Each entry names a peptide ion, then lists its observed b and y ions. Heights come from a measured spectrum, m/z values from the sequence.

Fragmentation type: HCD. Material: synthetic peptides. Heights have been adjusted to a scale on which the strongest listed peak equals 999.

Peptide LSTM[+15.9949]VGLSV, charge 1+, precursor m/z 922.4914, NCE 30
201.12 <90> b2
205.12 <190> y2
302.17 <210> b3
375.22 <120> y4
449.21 <999> b4
474.29 <340> y5
548.27 <500> b5
605.30 <769> b6
718.38 <320> b7
722.38 <120> y7
805.41 <150> b8

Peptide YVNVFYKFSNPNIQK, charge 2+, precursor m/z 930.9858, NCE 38
147.11 <90> y1
263.14 <619> b2
275.17 <160> y2
377.18 <999> b3
388.26 <110> y3
476.25 <160> b4
502.30 <40> y4
538.30 <30> y9++
599.35 <500> y5
623.32 <70> b5
713.39 <70> y6
737.36 <20> b12++
786.38 <30> b6
800.43 <110> y7
914.48 <10> b7
947.49 <130> y8
1061.55 <20> b8
1075.59 <100> y9
1238.65 <70> y10
1262.62 <40> b10
1385.72 <50> y11

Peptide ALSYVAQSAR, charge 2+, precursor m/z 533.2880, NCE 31
175.12 <40> y1
185.13 <380> b2
246.16 <20> y2
272.16 <150> b3
316.18 <10> y6++
333.19 <100> y3
435.22 <20> b4
461.25 <170> y4
532.28 <749> y5
534.29 <20> b5
631.35 <659> y6
794.42 <290> y7
881.45 <999> y8

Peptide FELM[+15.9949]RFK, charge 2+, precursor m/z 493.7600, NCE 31
147.11 <177> y1
277.12 <895> b2
294.18 <62> y2
355.70 <458> y5++
390.20 <73> b3
420.23 <312> y6++
450.28 <146> y3
597.32 <312> y4
710.40 <999> y5
839.44 <343> y6

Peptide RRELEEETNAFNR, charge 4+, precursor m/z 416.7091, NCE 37
157.11 <50> b2++
175.12 <440> y1
218.62 <20> y3++
221.63 <170> b3++
278.17 <100> b4++
289.16 <999> y2
313.21 <60> b2
342.69 <519> b5++
407.21 <969> b6++
436.23 <869> y3
471.74 <949> b7++
507.27 <430> y4
522.26 <200> b8++
555.34 <10> b4
579.28 <370> b9++
621.31 <110> y5
684.38 <20> b5
754.36 <20> y12++
813.42 <20> b6
942.46 <10> b7

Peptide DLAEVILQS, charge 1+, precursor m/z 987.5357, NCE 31
229.12 <210> b2
234.11 <70> y2
300.16 <519> b3
347.19 <40> y3
429.20 <999> b4
528.27 <969> b5
641.35 <390> b6
754.43 <50> b7

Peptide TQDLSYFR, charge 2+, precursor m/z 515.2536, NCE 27
175.12 <30> y1
230.11 <330> b2
322.19 <40> y2
345.14 <160> b3
458.22 <20> b4
464.73 <30> y7++
485.25 <90> y3
572.28 <290> y4
685.37 <210> y5
800.39 <999> y6
928.45 <30> y7

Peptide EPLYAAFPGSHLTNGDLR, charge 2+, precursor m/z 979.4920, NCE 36
175.12 <170> y1
227.10 <80> b2
288.20 <999> y2
340.19 <90> b3
403.23 <10> y3
460.25 <30> y4
503.25 <70> b4
535.27 <20> y10++
574.29 <120> b5
583.80 <130> y11++
645.32 <60> b6
657.33 <30> y12++
675.34 <140> y6
728.37 <10> y14++
788.43 <110> y7
792.39 <10> b7
925.48 <80> y8
1012.52 <50> y9
1069.54 <110> y10
1166.59 <999> y11
1313.66 <230> y12
1384.70 <210> y13
1455.73 <170> y14
1618.80 <50> y15
1731.88 <20> y16